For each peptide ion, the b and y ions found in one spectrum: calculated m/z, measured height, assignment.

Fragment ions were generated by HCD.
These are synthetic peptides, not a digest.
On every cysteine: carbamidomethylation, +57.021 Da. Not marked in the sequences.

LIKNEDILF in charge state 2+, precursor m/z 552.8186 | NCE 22
166.0863 490 y1
227.1754 140 b2
279.1703 500 y2
357.1951 20 b6 2+
413.7371 170 b7 2+
470.2791 230 b8 2+
598.3559 40 b5
713.3828 220 b6
750.3668 10 y6
826.4669 999 b7
878.4618 360 y7
939.5510 440 b8
991.5459 30 y8

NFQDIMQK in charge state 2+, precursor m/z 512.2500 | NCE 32
147.1128 290 y1
262.1186 300 b2
275.1714 340 y2
381.6944 20 y6 2+
390.1772 130 b3
406.2119 629 y3
455.2286 90 y7 2+
505.2041 110 b4
519.2960 400 y4
618.2882 30 b5
634.3229 939 y5
762.3815 999 y6
909.4499 120 y7

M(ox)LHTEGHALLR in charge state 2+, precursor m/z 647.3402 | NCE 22
175.1190 150 y1
261.1267 100 b2
398.1856 240 b3
472.3242 80 y4
499.2333 100 b4
517.2805 999 y9 2+
628.2759 110 b5
666.4045 240 y6
795.4471 100 y7
893.3934 50 b8
896.4948 320 y8
1006.4775 50 b9
1033.5537 140 y9
1119.5615 60 b10

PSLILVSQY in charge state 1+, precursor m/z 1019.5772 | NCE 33
185.0921 130 b2
298.1761 789 b3
310.1397 40 y2
397.1718 80 y3
411.2602 999 b4
496.2402 10 y4
524.3442 759 b5
609.3243 40 y5
623.4127 220 b6
710.4447 60 b7
838.5033 20 b8

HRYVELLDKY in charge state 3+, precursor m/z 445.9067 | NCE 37
147.5873 70 b2 2+
182.0812 370 y1
229.1190 240 b3 2+
278.6532 160 b4 2+
294.1673 270 b2
310.1761 190 y2
343.1745 589 b5 2+
390.7105 40 y6 2+
399.7165 260 b6 2+
425.2031 90 y3
456.2585 20 b7 2+
457.2306 130 b3
513.7720 40 b8 2+
538.2871 50 y4
556.2991 200 b4
651.3712 20 y5
685.3416 999 b5
780.4138 30 y6
798.4257 410 b6
911.5098 50 b7
1026.5367 120 b8

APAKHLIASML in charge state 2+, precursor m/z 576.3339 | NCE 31
132.1019 539 y1
169.0972 210 b2
263.1424 869 y2
350.1744 110 y3
366.2318 420 b7 2+
401.7503 450 b8 2+
445.2664 999 b9 2+
510.7866 350 b10 2+
540.8154 450 y10 2+
618.3722 470 b6
731.4563 879 b7
802.4934 430 b8
889.5254 679 b9
983.5707 200 y9
1020.5659 290 b10

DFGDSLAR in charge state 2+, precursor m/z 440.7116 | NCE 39
175.1190 430 y1
246.1561 140 y2
263.1026 90 b2
320.1241 10 b3
359.2401 80 y3
446.2722 879 y4
561.2991 190 y5
618.3206 999 y6
765.3890 20 y7

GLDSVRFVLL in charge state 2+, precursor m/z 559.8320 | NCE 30
132.1019 460 y1
171.1128 320 b2
245.1860 539 y2
286.1397 120 b3
388.2085 60 b7 2+
437.7427 100 b8 2+
628.3413 120 b6
647.4239 190 y5
746.4923 80 y6
775.4097 230 b7
833.5244 270 y7
874.4781 999 b8
948.5513 759 y8
987.5622 529 b9

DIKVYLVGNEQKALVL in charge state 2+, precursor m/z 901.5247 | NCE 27
132.1019 60 y1
229.1183 180 b2
231.1703 240 y2
357.2133 200 b3
456.2816 899 b4
543.3865 120 y5
619.3450 420 b5
671.4450 90 y6
729.9012 889 b13 2+
732.4291 460 b6
786.4432 789 b14 2+
787.4692 190 y14 2+
831.4974 639 b7
835.9774 999 b15 2+
844.0113 170 y15 2+
971.5520 490 y9
1070.6205 190 y10
1131.6045 120 b10
1183.7045 130 y11
1259.6631 110 b11
1346.7678 250 y12
1387.7579 90 b12
1445.8362 90 y13

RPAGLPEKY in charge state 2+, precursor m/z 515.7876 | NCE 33
182.0812 100 y1
254.1611 10 b2
296.6819 40 b6 2+
310.1761 230 y2
325.1983 10 b3
382.2197 90 b4
425.2507 30 b8 2+
439.2187 10 y3
495.3038 819 b5
536.2715 80 y4
592.3566 40 b6
721.3992 999 b7
849.4941 100 b8

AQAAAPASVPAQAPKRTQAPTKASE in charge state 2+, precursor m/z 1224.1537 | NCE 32
200.1030 355 b2
271.1401 592 b3
342.1772 605 b4
413.2143 421 b5
434.2245 92 y4
510.2671 145 b6
535.2722 13 y5
581.3042 131 b7
632.3250 289 y6
668.3362 79 b8
703.3621 66 y7
767.4046 145 b9
840.9550 368 y16 2+
890.4892 53 y17 2+
932.4683 39 y9
934.0052 79 y18 2+
969.5238 26 y19 2+
1007.5450 26 b21 2+
1018.0502 973 y20 2+
1053.5687 250 y21 2+
1063.5531 13 b12
1071.5925 118 b22 2+
1088.5695 79 y10
1089.0873 118 y22 2+
1107.1111 79 b23 2+
1124.6058 145 y23 2+
1150.6271 79 b24 2+
1313.7172 263 y12
1384.7543 158 y13
1512.8129 53 y14
1515.8390 26 b16
1583.8500 53 y15
1680.9027 999 y16
1744.9453 26 b18
1779.9712 53 y17
1815.9824 53 b19
1867.0032 53 y18
1938.0403 39 y19

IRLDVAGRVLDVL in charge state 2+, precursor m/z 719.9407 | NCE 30
132.1019 20 y1
231.1703 30 y2
270.1924 60 b2
383.2765 20 b3
441.2694 70 b8 2+
490.8036 20 b9 2+
498.3035 260 b4
547.3456 40 b10 2+
597.3719 40 b5
604.8591 999 b11 2+
654.3933 100 b12 2+
663.3986 340 y12 2+
668.4090 30 b6
725.4304 10 b7
771.4723 20 y7
842.5094 40 y8
941.5778 170 y9
1056.6047 40 y10
1169.6888 80 y11

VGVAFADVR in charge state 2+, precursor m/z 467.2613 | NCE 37
157.0972 170 b2
175.1190 140 y1
256.1656 100 b3
274.1874 999 y2
304.1635 10 y5 2+
389.2143 40 y3
460.2514 70 y4
607.3198 150 y5
678.3569 240 y6
777.4254 30 y7
834.4468 130 y8